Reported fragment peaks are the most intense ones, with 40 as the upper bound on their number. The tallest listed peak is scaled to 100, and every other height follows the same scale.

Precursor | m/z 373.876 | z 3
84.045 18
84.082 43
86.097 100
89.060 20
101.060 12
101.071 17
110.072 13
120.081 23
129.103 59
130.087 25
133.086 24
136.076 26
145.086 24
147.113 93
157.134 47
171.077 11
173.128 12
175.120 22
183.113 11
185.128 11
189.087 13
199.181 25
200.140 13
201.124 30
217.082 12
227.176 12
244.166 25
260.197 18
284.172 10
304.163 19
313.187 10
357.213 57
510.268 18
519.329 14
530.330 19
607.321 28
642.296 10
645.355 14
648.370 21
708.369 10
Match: ALQVTPPEHK - 99%
Elemental formula: C50H82N14O15
Share of listed intensity explained: 53%
Protein's organism: Saccharomyces cerevisiae
Neutral mass: 1118.606 Da
Order taken from the database: A1-L2, P7-E8
Explained peaks:
- immonium L/I, 86.097
- y1, 147.113
- y1-H2O, 129.103
- a2, 157.134
- immonium K-NH3, 84.082
- y5, 607.321
- y1-NH3, 130.087
- y5 2+, 304.163
- immonium E-H2O, 84.045
- y4, 510.268
- immonium Q, 101.071
- immonium H, 110.072
- b2, 185.128
- y2, 284.172
- y6, 708.369
- b3, 313.187

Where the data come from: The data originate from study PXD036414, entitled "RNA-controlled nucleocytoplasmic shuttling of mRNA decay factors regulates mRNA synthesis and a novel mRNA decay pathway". organism=Saccharomyces cerevisiae. Recorded for this sample: treatment: anti-FLAG pull-down (bait Xrn1-FLAG); extract: SDS-PAGE in-gel tryptic digest. Digestion protease: trypsin. Spectra were acquired by HCD fragmentation; the instrument was Q Exactive.